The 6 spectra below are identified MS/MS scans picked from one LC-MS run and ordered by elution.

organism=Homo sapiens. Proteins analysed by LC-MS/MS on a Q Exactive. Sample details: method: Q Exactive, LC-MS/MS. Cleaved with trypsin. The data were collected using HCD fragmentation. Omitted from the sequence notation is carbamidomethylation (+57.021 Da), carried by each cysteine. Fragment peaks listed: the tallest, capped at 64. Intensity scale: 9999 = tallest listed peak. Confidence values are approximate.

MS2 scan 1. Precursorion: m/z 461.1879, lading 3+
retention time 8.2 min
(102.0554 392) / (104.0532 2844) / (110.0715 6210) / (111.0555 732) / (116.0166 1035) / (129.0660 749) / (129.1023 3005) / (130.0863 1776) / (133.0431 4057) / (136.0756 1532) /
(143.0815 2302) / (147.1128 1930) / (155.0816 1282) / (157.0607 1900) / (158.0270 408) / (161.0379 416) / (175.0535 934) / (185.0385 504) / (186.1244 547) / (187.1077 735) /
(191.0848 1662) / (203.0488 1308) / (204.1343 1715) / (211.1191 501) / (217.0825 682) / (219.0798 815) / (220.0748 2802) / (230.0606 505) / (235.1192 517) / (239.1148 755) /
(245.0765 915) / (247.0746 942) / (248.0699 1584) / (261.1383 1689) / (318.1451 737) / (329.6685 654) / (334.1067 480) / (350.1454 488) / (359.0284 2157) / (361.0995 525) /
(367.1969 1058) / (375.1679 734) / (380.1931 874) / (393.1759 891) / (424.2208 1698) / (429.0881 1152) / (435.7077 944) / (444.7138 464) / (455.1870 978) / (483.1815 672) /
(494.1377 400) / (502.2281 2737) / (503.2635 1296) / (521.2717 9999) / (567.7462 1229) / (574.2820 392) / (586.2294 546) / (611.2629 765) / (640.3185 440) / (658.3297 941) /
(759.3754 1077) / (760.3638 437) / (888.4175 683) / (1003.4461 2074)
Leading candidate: CSMDETHPGYGK
ID confidence: 99%
Mods: only the fixed ones
Order taken from the database: none
Explained peaks: {"102.06": "immonium E", "104.05": "immonium M", "110.07": "immonium H", "129.10": "y1-H2O+", "130.09": "y1-NH3+", "133.04": "a1+", "136.08": "immonium Y", "147.11": "y1+", "155.08": "int PG", "186.12": "y2-H2O+", "187.11": "y2-NH3+", "191.08": "int SM-CO", "204.13": "y2+", "211.12": "int TH-CO", "217.08": "int DE-CO", "219.08": "int SM", "220.07": "a2+", "230.06": "b2-H2O+", "235.12": "int HP", "239.11": "int TH", "245.08": "int DE", "247.07": "int MD", "248.07": "b2+", "261.14": "y5++", "318.15": "int PGY", "329.67": "y6++", "334.11": "int SMD", "361.10": "b3-H2O+", "367.20": "y3+", "375.17": "int PGYG", "380.19": "y7++", "424.22": "y4+", "435.71": "y8-H2O++", "444.71": "y8++", "455.19": "parent-H2O+++", "483.18": "int DETH", "494.14": "b4+", "502.23": "y9++", "521.27": "y5+", "567.75": "y10++", "611.26": "y11++", "658.33": "y6+", "759.38": "y7+", "888.42": "y8+", "1003.45": "y9+"}

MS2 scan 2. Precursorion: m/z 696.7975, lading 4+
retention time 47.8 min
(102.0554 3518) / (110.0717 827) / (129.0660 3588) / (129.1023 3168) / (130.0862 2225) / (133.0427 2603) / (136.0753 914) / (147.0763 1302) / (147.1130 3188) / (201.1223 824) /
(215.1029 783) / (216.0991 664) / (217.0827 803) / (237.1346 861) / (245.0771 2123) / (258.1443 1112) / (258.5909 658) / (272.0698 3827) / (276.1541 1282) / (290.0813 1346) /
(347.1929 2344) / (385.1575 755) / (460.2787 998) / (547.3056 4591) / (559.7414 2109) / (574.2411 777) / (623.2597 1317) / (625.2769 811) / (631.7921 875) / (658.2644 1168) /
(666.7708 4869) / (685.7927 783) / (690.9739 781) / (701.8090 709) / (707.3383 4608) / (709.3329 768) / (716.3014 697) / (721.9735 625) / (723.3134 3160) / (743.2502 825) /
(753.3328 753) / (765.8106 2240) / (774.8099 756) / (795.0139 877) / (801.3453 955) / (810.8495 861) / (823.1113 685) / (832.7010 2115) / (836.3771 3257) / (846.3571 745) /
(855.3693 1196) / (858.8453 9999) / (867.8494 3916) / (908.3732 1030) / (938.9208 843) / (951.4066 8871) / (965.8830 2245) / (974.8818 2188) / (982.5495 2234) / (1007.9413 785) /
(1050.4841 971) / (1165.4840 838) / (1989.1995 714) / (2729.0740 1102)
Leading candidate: ECISGYAREHGQCADVDECSLAEK
ID confidence: 99%
Mods: only the fixed ones
Order taken from the database: E1-C2, I3-C13
Explained peaks: {"102.06": "a1+", "110.07": "immonium H", "129.10": "y1-H2O+", "130.09": "y1-NH3+", "133.04": "immonium C(cam)", "136.08": "immonium Y", "147.11": "y1+", "201.12": "int IS", "215.10": "int DV", "217.08": "int DE-CO", "245.08": "int DE", "258.14": "y2-H2O+", "272.07": "b2-H2O+", "276.15": "y2+", "290.08": "b2+", "347.19": "y3+", "385.16": "b3-H2O+", "460.28": "y4+", "547.31": "y5+", "574.24": "y10-H2O++", "685.79": "b12-H2O++", "707.34": "y6+", "765.81": "b13-H2O++", "774.81": "b13++", "801.35": "b14-H2O++", "836.38": "y7+", "858.85": "b15-H2O++", "867.85": "b15++", "908.37": "b16-H2O++", "951.41": "y8+", "965.88": "b17-H2O++", "974.88": "b17++", "1050.48": "y9+", "1165.48": "y10+"}

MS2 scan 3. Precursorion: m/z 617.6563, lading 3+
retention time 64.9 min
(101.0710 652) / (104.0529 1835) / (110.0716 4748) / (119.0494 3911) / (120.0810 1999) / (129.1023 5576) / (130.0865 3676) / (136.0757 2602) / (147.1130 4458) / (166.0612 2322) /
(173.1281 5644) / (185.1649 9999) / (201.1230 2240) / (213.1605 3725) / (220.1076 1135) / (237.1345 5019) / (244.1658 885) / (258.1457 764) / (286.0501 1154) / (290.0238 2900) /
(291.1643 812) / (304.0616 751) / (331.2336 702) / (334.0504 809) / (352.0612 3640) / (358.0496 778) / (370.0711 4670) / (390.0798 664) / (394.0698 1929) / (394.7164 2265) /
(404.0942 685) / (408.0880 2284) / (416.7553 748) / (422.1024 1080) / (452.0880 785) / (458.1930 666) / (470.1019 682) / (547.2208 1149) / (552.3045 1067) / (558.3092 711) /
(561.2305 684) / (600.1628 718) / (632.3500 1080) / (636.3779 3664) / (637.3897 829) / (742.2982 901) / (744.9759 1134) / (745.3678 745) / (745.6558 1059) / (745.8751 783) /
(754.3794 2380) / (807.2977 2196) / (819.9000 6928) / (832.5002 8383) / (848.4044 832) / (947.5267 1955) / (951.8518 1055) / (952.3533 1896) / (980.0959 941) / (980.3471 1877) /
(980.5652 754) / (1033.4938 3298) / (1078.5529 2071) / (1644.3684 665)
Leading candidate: LVMEDGKMDPVAYRVK
ID confidence: 99%
Mods: none
Order taken from the database: L1-V2, E4-D5, G6-K7, P10-V11, A12-V15
Explained peaks: {"104.05": "immonium M", "129.10": "y1-H2O+", "130.09": "y1-NH3+", "136.08": "immonium Y", "147.11": "y1+", "185.16": "a2+", "213.16": "b2+", "416.76": "y7++", "632.35": "y11++", "636.38": "y5+", "745.37": "y13-H2O++", "745.88": "y13-NH3++", "754.38": "y13++", "819.90": "y14++", "832.50": "y7+", "947.53": "y8+", "1078.55": "y9+"}

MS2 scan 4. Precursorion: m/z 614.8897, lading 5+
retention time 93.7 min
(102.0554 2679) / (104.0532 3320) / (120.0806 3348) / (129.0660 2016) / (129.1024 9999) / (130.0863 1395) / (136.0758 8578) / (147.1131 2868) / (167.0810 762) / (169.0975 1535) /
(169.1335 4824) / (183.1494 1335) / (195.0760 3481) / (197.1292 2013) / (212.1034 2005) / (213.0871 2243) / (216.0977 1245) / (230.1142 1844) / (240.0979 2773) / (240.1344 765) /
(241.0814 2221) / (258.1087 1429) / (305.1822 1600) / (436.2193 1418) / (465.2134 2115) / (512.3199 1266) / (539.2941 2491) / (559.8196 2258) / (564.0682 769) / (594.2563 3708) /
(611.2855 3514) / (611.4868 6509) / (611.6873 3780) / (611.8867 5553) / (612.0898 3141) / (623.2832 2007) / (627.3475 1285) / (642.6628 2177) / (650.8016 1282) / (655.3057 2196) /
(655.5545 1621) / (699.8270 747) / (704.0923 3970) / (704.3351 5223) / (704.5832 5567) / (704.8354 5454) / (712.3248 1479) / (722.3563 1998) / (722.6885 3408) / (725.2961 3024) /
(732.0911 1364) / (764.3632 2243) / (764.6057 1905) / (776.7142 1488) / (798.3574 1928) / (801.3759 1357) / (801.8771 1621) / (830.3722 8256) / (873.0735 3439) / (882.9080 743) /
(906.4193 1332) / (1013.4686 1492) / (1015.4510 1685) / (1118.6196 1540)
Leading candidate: QEPVKPEEGRDMANRIGAFGYMECSAK
ID confidence: 90%
Mods: only the fixed ones
Order taken from the database: Q1-E2, P3-V4, P6-Y21, S25-A26
Explained peaks: {"102.06": "immonium E", "104.05": "immonium M", "120.08": "immonium F", "129.10": "y1-H2O+", "130.09": "y1-NH3+", "136.08": "immonium Y", "147.11": "y1+", "230.11": "a2+", "240.10": "b2-H2O+", "241.08": "b2-NH3+", "258.11": "b2+", "305.18": "y3+", "436.22": "b4-H2O+", "465.21": "y4+", "594.26": "y5+", "611.29": "parent-H2O^5", "611.49": "parent-NH3^5", "611.69": "parent-NH3^5 isotope", "611.89": "parent-NH3^5 2nd isotope", "612.09": "parent-NH3^5 3rd isotope", "725.30": "y6+", "830.37": "y22+++", "873.07": "y23+++"}

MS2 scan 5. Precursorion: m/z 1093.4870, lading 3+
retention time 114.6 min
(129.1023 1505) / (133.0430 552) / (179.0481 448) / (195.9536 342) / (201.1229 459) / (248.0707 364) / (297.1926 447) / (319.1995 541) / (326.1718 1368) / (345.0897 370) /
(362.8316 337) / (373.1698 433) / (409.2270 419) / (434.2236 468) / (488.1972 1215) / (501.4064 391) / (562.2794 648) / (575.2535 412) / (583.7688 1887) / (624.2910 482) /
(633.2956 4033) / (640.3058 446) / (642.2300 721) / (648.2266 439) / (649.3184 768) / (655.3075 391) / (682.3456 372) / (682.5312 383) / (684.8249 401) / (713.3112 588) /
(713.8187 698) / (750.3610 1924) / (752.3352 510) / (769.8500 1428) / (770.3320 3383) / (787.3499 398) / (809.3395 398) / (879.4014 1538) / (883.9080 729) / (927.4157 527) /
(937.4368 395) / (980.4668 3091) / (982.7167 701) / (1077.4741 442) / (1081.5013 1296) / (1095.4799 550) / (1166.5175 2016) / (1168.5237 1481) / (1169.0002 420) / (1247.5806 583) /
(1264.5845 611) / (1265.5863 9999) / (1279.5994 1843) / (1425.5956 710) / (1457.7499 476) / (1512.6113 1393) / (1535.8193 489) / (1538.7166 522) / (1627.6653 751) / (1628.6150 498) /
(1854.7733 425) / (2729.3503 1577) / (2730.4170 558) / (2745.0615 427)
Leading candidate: KPADDQDPIDALSGDLDSCPSTTETSQN[Deamidated]TAK
ID confidence: 98%
Mods: deamidation on N28
Order taken from the database: K1-A3, D4-Q6, P8-I9, S13-D15, T29-K31
Explained peaks: {"129.10": "y1-H2O+", "133.04": "immonium C(cam)", "201.12": "y2-NH3+", "248.07": "int SC", "297.19": "b3+", "319.20": "y3+", "326.17": "int DPI", "373.17": "int LSGD", "434.22": "y4+", "562.28": "y5+", "575.25": "b11-NH3++", "583.77": "b11++", "624.29": "y12-H2O++", "633.30": "y12++", "640.31": "b12++", "649.32": "y6+", "655.31": "b6+", "713.31": "y13++", "713.82": "y13++ isotope", "750.36": "y7+", "752.34": "b7-H2O+", "769.85": "b15++", "770.33": "b7+", "879.40": "y8+", "883.91": "b17++", "927.42": "b18++", "980.47": "b9+", "1077.47": "b10-H2O+", "1081.50": "y10+", "1095.48": "b10+", "1166.52": "b11+", "1168.52": "y11+", "1247.58": "y12-H2O+", "1265.59": "y12+", "1279.60": "b12+", "1425.60": "y13+", "1538.72": "b15+", "1627.67": "y15+"}

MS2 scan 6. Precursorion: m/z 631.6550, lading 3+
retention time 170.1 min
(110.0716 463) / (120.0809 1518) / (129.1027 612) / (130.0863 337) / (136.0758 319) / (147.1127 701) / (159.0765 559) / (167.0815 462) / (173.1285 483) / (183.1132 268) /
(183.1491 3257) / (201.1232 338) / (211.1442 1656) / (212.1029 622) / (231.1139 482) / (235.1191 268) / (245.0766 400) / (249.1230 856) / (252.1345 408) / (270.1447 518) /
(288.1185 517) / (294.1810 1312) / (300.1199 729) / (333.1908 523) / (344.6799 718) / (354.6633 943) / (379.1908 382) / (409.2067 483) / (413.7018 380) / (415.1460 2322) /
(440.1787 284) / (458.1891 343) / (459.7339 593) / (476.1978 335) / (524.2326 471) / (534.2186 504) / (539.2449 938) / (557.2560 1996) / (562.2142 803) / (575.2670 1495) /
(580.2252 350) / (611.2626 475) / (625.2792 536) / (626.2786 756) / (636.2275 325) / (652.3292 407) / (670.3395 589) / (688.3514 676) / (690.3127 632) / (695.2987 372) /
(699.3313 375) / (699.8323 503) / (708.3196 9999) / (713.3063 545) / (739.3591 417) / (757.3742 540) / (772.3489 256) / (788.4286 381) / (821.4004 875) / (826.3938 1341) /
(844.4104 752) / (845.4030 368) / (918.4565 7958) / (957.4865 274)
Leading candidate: TGESTVLSSIPLPSDDFK
ID confidence: 99%
Mods: none
Order taken from the database: T1-G2, S4-T5, S8-I10
Explained peaks: {"120.08": "immonium F", "129.10": "y1-H2O+", "130.09": "y1-NH3+", "147.11": "y1+", "159.08": "b2+", "173.13": "int TV-CO", "183.11": "int TV-H2O", "183.15": "int IP-CO", "201.12": "int TV", "211.14": "int IP", "288.12": "b3+", "294.18": "y2+", "300.12": "int PSD", "354.66": "y6++", "409.21": "y3+", "415.15": "int PSDD", "458.19": "b5-H2O+", "459.73": "y8++", "476.20": "b5+", "524.23": "y4+", "557.26": "b6-H2O+", "562.21": "int PSDDF", "575.27": "b6+", "611.26": "y5+", "625.28": "int PLPSDD", "670.34": "b7-H2O+", "688.35": "b7+", "690.31": "y6-H2O+", "708.32": "y6+", "757.37": "b8-H2O+", "821.40": "y7+", "844.41": "b9-H2O+", "918.46": "y8+", "957.49": "b10-H2O+"}